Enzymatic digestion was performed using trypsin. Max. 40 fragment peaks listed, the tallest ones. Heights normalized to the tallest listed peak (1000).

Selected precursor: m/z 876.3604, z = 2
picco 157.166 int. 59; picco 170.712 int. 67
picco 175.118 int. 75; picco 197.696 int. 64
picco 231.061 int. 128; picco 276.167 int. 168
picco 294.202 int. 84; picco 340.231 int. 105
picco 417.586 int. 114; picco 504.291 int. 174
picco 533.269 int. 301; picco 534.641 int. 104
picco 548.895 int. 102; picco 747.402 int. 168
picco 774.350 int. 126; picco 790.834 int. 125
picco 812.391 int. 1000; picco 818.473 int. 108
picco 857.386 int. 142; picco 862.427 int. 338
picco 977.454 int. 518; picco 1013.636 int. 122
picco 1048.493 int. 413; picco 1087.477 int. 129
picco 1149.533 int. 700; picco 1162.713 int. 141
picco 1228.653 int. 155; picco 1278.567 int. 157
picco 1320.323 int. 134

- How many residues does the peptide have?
  The peptide has 16 residues.

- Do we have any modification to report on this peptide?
  No, there is none to report.

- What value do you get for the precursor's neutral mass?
  1750.706 Da, calculated as (m/z − 1.00728) × 2.

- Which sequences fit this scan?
  1) DDENETADDTLGAETR, probability 99%

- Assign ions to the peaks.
  y1 (175.12); b2 (231.06); y2 (276.17); y5 (533.27); y7 (747.40); y8 (862.43); y9 (977.45); y10 (1048.49); y11 (1149.53); y12 (1278.57)

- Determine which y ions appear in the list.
  y1, y2, y5, y7, y8, y9, y10, y11 and y12.

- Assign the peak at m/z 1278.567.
  The ion y12 accounts for m/z 1278.567: the last 12 residues (ETADDTLGAETR), charge 1+.

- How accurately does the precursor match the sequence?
  Calculated m/z: 876.3637; error: -3.8 ppm.